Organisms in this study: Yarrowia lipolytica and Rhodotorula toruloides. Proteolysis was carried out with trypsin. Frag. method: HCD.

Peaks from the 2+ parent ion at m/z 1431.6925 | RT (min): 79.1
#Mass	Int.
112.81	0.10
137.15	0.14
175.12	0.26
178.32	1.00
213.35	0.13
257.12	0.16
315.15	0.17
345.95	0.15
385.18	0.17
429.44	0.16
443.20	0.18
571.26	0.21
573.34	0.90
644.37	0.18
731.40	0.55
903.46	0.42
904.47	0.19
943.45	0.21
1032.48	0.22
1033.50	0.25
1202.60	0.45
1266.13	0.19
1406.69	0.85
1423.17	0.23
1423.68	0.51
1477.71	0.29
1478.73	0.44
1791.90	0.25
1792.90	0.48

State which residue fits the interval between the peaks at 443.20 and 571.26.
Gap: 128.06 | Match: glutamine (Q) | Residue mass: 128.06

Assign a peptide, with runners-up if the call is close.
{"WQQQQLMQGGSLAGFGIEGDSAPTSLR": "99%"}

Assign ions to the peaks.
y1 (175.12); y5 (573.34); y6 (644.37); y7 (731.40); y9 (903.46); y10 (1032.48); y12 (1202.60); y14 (1406.69); y15 (1477.71); y19 (1791.90); b2 (315.15); b3 (443.20); b4 (571.26); b7 (943.45); y25-NH3 2+ (1266.13); precursor-NH3 2+ (1423.17); internal QQ (257.12); internal QQQ (385.18); y19 isotope (1792.90)

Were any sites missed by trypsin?
Zero missed sites.

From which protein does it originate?
Putative phospholipid binding protein (FGENESH: predicted gene_8.412, A0A0K3CNE2, Rhodotorula toruloides), residues 724 to 750.